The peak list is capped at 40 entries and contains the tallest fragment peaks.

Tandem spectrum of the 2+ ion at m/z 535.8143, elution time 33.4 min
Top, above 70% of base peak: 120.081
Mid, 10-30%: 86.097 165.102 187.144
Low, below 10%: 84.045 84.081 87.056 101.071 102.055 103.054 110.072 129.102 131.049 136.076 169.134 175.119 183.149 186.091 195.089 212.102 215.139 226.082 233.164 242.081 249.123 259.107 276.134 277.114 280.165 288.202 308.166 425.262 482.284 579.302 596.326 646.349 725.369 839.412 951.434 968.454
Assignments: 187.14 = a2, 86.10 = immonium L/I, 175.12 = y1, 84.05 = immonium E-H2O, 102.06 = immonium E, 215.14 = b2, 646.35 = y6, 280.17 = y5 2+
What it could be:
1) TIPLSAIAER (90%)
Elemental formula: C47H83N13O15
Precursor error: +0.8 ppm
Intensity explained: 25%
Bonds covered: 4 of 9
Precursor neutral mass: 1069.614 Da
Likely also present: FQTLFENENGHIR, 3+, precursor 535.60. Ions: 276.13 = b2, 288.20 = y2, 425.26 = y3, 482.28 = y4, 596.33 = y5, 725.37 = y6, 839.41 = y7, 968.45 = y8

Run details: The digest was prepared with trypsin. The method of fragmentation was HCD.